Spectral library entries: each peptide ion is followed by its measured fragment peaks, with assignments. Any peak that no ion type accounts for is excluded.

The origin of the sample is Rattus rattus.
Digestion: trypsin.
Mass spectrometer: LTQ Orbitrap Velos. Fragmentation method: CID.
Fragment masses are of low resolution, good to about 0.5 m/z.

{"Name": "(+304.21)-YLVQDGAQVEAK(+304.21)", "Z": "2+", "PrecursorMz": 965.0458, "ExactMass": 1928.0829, "peak_mz": [440.31, 451.35, 452.31, 468.32, 469.35, 522.45, 523.32, 553.37, 581.37, 582.35, 633.42, 651.46, 680.50, 681.53, 750.55, 751.58, 808.59, 809.56, 860.65, 861.57, 878.57, 879.60, 905.67, 923.62, 924.60, 980.59, 981.59, 1006.65, 1007.66, 1023.61, 1051.61, 1052.59, 1121.66, 1122.64, 1179.67, 1180.68, 1231.64, 1232.64, 1233.66, 1249.68, 1250.65, 1278.69, 1279.67, 1348.73, 1349.75, 1407.76, 1408.73, 1460.80, 1461.78, 1462.82, 1478.74, 1479.79], "RelativeIntensity": [12, 18, 4, 56, 6, 25, 4, 9, 46, 10, 5, 15, 43, 11, 14, 3, 22, 7, 5, 8, 8, 3, 3, 100, 34, 6, 3, 79, 29, 3, 20, 9, 25, 9, 26, 12, 7, 28, 13, 27, 14, 18, 12, 25, 14, 24, 13, 4, 30, 18, 15, 9], "ann": ["a1", "y1", "y1 isotope", "b1", "b1 isotope", "y2", "y2 isotope", "a2", "b2", "b2 isotope", "y3-H2O", "y3", "b3", "b3 isotope", "y4", "y4 isotope", "b4", "b4 isotope", "y5-H2O", "y5-NH3", "y5", "y5 isotope", "b5-H2O", "b5", "b5 isotope", "b6", "b6 isotope", "y7", "y7 isotope", "a7", "b7", "b7 isotope", "y8", "y8 isotope", "b8", "b8 isotope", "y9-H2O", "y9-NH3", "y9-NH3 isotope", "y9", "y9 isotope", "b9", "b9 isotope", "y10", "y10 isotope", "b10", "b10 isotope", "b11-H2O", "y11", "y11 isotope", "b11", "b11 isotope"]}
Confidence in the match: very high

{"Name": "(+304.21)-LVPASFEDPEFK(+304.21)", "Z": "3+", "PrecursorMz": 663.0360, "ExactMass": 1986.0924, "peak_mz": [412.94, 418.39, 451.39, 452.41, 470.27, 489.42, 517.38, 518.36, 534.95, 598.43, 599.41, 608.54, 685.55, 695.58, 736.18, 754.61, 755.55, 769.17, 772.57, 773.56, 785.39, 806.54, 824.56, 825.56, 919.63, 920.66, 939.61, 940.60, 1048.66, 1049.64, 1068.57, 1069.58, 1163.65, 1164.63, 1389.72, 1390.68], "RelativeIntensity": [69, 14, 40, 6, 19, 3, 100, 19, 3, 42, 10, 5, 8, 12, 32, 9, 4, 7, 10, 2, 2, 2, 56, 15, 7, 3, 20, 7, 14, 7, 5, 2, 41, 20, 2, 1], "ann": ["y4++", "b1", "y1", "y1 isotope", "y5++", "a2", "b2", "b2 isotope", "y6++", "y2", "y2 isotope", "y7++", "b4", "b10++", "y10++", "b5-H2O", "b5-H2O isotope", "b11++", "b5", "b5 isotope", "y11++", "y4-H2O", "y4", "y4 isotope", "b6", "b6 isotope", "y5", "y5 isotope", "b7", "b7 isotope", "y6", "y6 isotope", "b8", "b8 isotope", "b10", "b10 isotope"]}
Confidence in the match: very high

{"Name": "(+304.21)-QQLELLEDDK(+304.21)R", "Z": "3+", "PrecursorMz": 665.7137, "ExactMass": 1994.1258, "peak_mz": [304.33, 361.84, 405.32, 433.26, 434.40, 533.34, 540.22, 561.32, 562.41, 596.68, 607.45, 608.44, 674.44, 717.83, 722.43, 723.44, 782.15, 803.51, 804.54, 837.39, 838.23, 911.03, 916.71, 917.64, 948.51, 1029.70, 1079.63, 1080.65, 1158.64, 1159.69, 1192.62, 1273.64, 1274.77, 1388.68, 1389.69], "RelativeIntensity": [100, 29, 5, 36, 5, 5, 7, 33, 5, 20, 54, 11, 15, 10, 14, 6, 17, 44, 17, 67, 34, 10, 42, 24, 6, 10, 9, 5, 15, 5, 5, 19, 8, 46, 29], "ann": ["y2++", "y3++", "a1", "b1", "b1 isotope", "a2", "y6++", "b2", "b2 isotope", "y7++", "y2", "y2 isotope", "b3", "y9++", "y3", "y3 isotope", "y10++", "b4", "b4 isotope", "y4", "y4 isotope", "b10++", "b5", "b5 isotope", "y5-H2O", "b6", "y6", "y6 isotope", "b7", "b7 isotope", "y7", "b8", "b8 isotope", "b9", "b9 isotope"]}
Confidence in the match: very high

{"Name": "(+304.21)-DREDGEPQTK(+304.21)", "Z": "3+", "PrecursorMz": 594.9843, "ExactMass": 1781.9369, "peak_mz": [226.19, 389.50, 410.86, 420.31, 421.35, 439.38, 451.40, 452.34, 503.85, 534.46, 535.42, 552.40, 553.38, 616.51, 657.99, 662.45, 663.45, 664.49, 680.47, 682.68, 777.59, 778.56, 802.50, 877.50, 963.62, 964.65, 1006.54, 1007.54], "RelativeIntensity": [10, 22, 96, 42, 6, 16, 30, 7, 100, 10, 21, 90, 15, 32, 12, 6, 15, 6, 7, 21, 57, 18, 5, 9, 28, 13, 54, 21], "ann": ["y1++", "y4++", "b4++", "b1", "b1 isotope", "b5++", "y1", "y1 isotope", "b6++", "y2-H2O", "y2-NH3", "y2", "y2 isotope", "b8++", "b9-H2O++", "y3-H2O", "y3-NH3", "y3-NH3 isotope", "y3", "y9++", "y4", "y4 isotope", "b4-H2O", "b5", "y6", "y6 isotope", "b6", "b6 isotope"]}
Confidence in the match: very high

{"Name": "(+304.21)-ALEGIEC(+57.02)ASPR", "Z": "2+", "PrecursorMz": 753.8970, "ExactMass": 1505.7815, "peak_mz": [255.24, 272.26, 348.35, 359.31, 376.34, 377.44, 461.38, 489.36, 490.38, 590.31, 591.35, 618.42, 619.45, 675.45, 676.47, 701.40, 719.39, 720.41, 760.55, 788.66, 789.62, 832.53, 833.57, 889.48, 890.52, 917.61, 918.57, 1018.52, 1019.59, 1077.54, 1131.61, 1132.58, 1148.64, 1149.62, 1217.68, 1235.63, 1236.63], "RelativeIntensity": [5, 4, 6, 6, 60, 6, 10, 30, 4, 42, 9, 46, 9, 17, 4, 4, 23, 8, 4, 16, 7, 9, 4, 100, 35, 23, 6, 55, 27, 4, 73, 36, 8, 4, 5, 10, 7], "ann": ["y2-NH3", "y2", "a1", "y3", "b1", "b1 isotope", "a2", "b2", "b2 isotope", "y5", "y5 isotope", "b3", "b3 isotope", "b4", "b4 isotope", "y6-H2O", "y6", "y6 isotope", "a5", "b5", "b5 isotope", "y7", "y7 isotope", "y8", "y8 isotope", "b6", "b6 isotope", "y9", "y9 isotope", "b7", "y10", "y10 isotope", "b8", "b8 isotope", "b9-H2O", "b9", "b9 isotope"]}
Confidence in the match: very high